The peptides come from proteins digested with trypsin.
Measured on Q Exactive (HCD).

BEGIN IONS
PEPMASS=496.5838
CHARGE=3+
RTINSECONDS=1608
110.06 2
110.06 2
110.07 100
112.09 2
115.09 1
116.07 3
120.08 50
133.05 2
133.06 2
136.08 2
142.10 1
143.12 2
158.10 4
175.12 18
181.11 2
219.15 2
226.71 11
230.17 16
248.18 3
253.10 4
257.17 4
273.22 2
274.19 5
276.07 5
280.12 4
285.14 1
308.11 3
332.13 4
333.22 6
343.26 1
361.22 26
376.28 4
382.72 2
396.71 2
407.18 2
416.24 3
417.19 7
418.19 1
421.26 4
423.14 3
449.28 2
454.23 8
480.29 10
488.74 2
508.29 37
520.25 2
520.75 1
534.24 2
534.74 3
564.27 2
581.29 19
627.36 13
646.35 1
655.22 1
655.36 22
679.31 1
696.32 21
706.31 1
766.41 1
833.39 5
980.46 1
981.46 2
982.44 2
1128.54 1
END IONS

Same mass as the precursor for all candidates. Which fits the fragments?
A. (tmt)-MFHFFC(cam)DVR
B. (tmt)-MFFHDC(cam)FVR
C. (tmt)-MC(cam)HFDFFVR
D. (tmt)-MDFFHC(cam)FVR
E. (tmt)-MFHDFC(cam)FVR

(tmt)-MFFHDC(cam)FVR, choice B. b and y ions matched in the spectrum: 8 for A, 15 for B, 6 for C, 8 for D and 10 for E.

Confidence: secure, 99%
Ions assigned: 110.07 -> Imm-H; 112.09 -> Imm-R-NH3; 120.08 -> Imm-F; 133.05 -> Imm-C(cam); 158.10 -> y1-NH3; 175.12 -> y1; 230.17 -> cleaved tag; 253.10 -> int. HD; 257.17 -> y2-NH3; 274.19 -> y2; 276.07 -> int. DC(cam); 280.12 -> int. C(cam)F-CO; 285.14 -> int. FH; 308.11 -> int. C(cam)F; 333.22 -> a1; 361.22 -> b1; 396.71 -> b4²⁺; 407.18 -> int. C(cam)FV; 417.19 -> y6²⁺; 421.26 -> y3; 423.14 -> int. DC(cam)F; 454.23 -> b5²⁺; 480.29 -> a2; 508.29 -> b2; 534.24 -> b6²⁺; 564.27 -> y8²⁺; 581.29 -> y4; 627.36 -> a3; 655.36 -> b3; 696.32 -> y5; 833.39 -> y6; 980.46 -> y7; 981.46 -> y7 M+1